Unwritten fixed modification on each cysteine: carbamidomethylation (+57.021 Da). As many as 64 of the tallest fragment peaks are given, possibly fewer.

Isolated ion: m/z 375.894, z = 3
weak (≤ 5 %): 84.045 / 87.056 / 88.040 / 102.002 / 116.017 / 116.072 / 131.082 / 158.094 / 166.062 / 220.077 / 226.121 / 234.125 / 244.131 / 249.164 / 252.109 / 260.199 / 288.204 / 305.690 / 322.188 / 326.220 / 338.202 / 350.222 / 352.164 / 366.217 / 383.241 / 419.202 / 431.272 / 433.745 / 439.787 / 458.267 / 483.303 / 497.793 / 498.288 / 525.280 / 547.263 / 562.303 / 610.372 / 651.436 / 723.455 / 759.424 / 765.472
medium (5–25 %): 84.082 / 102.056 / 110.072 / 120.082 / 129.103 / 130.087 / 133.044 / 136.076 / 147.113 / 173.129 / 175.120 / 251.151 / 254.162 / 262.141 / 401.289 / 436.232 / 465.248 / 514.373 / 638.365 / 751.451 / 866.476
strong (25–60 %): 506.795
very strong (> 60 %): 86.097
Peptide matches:
  LPRPSSLLDK (99%)
Elemental formula: C50H88N14O15 | Theoretical neutral mass: 1124.6554 Da | Share of listed intensity explained: 61% | Order taken from the database: P4-S6
Peak annotations:
84.082 immonium K-NH3
86.097 immonium L/I
88.040 immonium D
129.103 y1-H2O
130.087 y1-NH3
147.113 y1
175.120 b3-H2O 2+
244.131 y2-H2O
254.162 PR internal
262.141 y2
338.202 y9 3+
350.222 b3-NH3
458.267 y8 2+
497.793 y9-H2O 2+
506.795 y9 2+
525.280 PRPSS internal
610.372 a6
638.365 b6
723.455 a7
751.451 b7
759.424 y7

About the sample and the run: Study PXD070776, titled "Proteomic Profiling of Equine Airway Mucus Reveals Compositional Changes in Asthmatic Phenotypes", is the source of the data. Sample species: Equus caballus. Conditions of this sample: material: airway mucus from bronchoalveolar lavage fluid; extract: Alcian Blue precipitated mucus pellet, FASP tryptic digest. Protease for the digest: trypsin. MS instrument: Q Exactive HF | fragmentation: HCD.